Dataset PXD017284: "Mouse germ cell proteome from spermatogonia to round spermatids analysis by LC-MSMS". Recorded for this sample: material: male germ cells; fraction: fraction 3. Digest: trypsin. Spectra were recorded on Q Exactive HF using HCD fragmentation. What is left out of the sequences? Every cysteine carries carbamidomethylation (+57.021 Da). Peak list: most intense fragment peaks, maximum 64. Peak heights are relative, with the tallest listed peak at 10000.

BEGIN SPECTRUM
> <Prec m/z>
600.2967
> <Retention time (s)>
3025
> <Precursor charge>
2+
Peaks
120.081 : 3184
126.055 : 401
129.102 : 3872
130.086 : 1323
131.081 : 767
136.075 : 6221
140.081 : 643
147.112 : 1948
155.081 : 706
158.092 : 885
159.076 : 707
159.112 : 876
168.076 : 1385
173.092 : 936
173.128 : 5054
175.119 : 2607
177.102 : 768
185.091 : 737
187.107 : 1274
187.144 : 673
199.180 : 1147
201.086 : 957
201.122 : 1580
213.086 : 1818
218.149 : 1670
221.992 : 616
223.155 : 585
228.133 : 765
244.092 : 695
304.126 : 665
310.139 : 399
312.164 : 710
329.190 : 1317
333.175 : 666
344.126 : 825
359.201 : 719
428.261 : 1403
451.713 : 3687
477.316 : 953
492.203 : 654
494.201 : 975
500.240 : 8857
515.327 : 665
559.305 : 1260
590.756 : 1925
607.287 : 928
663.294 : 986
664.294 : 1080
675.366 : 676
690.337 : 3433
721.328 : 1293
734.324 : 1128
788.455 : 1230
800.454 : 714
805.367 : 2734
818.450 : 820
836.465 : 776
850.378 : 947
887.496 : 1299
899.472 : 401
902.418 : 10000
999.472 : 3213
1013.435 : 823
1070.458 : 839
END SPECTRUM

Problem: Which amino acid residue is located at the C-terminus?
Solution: Residue: arginine (R).

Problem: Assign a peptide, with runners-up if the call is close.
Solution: SLPPDMMVGPR
Match probability: 99%

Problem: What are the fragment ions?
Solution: {"internal GP": 155.081, "y_1-NH3": 158.092, "a_2": 173.128, "y_1": 175.119, "internal PD-CO": 185.091, "b_2": 201.122, "internal PD": 213.086, "internal PPD": 310.139, "y_3-NH3": 312.164, "y_3": 329.190, "internal PDM": 344.126, "y_4": 428.261, "y_8++": 451.713, "y_9++": 500.240, "y_5": 559.305, "y_6": 690.337, "y_7": 805.367, "y_8": 902.418, "y_9": 999.472}
Another precursor seems to contribute: LIIHPSSSLLASQDDAK (3+, m/z 598.99): y_1 147.112, y_2 218.149, y_3 333.175, b_4 477.316, y_6 663.294, y_7 734.324